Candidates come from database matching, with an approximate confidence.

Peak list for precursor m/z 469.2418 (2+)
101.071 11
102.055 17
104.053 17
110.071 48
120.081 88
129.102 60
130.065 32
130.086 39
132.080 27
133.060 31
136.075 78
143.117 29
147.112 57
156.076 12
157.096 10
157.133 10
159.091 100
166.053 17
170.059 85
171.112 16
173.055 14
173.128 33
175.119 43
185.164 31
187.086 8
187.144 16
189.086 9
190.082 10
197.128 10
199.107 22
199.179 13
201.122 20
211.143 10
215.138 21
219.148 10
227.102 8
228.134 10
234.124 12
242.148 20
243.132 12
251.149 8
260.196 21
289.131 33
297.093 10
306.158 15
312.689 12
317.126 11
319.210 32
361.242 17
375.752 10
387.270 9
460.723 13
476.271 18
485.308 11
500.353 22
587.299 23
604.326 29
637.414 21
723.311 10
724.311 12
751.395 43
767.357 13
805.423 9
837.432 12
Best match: WFQDTLK
Posterior probability: 99%
Other contenders: n/a
PTMs: none
Elemental formula: C45H64N10O12
Precursor mass error: -1.6 ppm
Backbone bonds with an ion: 6 of 6
Peak identities: 101.071 (immonium Q) | 120.081 (immonium F) | 129.102 (y_1-H2O+) | 130.086 (y_1-NH3+) | 147.112 (y_1+) | 159.091 (immonium W) | 260.196 (y_2+) | 306.158 (a_2+) | 361.242 (y_3+) | 460.723 (precursor-NH3++) | 476.271 (y_4+) | 587.299 (y_5-NH3+) | 604.326 (y_5+) | 751.395 (y_6+)

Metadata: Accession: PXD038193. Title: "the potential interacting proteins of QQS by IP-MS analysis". Derived from Arabidopsis thaliana. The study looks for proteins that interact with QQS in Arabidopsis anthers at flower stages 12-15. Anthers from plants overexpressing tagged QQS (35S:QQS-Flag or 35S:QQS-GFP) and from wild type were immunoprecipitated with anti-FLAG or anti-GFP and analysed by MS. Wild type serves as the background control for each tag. The sample: material: anthers; time: flower stage 12-15; genotype: QQS overexpression (35S:QQS-GFP); extract: anti-GFP immunoprecipitation. Digestion was done with trypsin. The instrument was LTQ, and the fragmentation method was HCD.